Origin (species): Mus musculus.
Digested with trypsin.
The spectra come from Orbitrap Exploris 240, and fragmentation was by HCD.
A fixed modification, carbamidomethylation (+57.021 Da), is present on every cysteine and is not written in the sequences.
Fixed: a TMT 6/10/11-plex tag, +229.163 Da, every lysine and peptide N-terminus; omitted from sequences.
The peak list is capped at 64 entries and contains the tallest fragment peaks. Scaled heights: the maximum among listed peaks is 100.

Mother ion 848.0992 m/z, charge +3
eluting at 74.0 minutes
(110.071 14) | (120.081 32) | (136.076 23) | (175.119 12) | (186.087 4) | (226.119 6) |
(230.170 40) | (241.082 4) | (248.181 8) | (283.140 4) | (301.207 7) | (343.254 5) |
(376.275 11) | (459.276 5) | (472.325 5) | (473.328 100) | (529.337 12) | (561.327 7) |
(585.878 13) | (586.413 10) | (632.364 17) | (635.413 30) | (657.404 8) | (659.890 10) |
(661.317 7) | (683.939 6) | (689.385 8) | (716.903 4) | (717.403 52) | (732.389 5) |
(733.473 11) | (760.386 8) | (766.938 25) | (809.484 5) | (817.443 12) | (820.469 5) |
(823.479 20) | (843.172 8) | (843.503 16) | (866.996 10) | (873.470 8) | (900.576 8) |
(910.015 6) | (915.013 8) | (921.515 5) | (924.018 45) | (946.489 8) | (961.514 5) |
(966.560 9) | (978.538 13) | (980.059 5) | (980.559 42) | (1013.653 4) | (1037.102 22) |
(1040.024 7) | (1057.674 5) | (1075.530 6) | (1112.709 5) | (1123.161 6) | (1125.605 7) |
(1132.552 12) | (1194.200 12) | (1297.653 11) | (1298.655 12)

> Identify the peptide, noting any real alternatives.
IMSAGQEEGIGDFGTYALNALR, probability 0.99

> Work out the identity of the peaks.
{"230.170": "intact tag", "120.081": "imm(F)", "136.076": "imm(Y)", "632.364": "b4", "978.538": "y9", "1132.552": "b9", "175.119": "y1", "1298.655": "y12 iso1", "817.443": "b6", "1297.653": "y12", "946.489": "b7", "689.385": "b5", "657.404": "y6", "561.327": "b3", "1125.605": "y10", "1075.530": "b8", "820.469": "y7", "343.254": "b1", "961.514": "y9-17", "921.515": "y8"}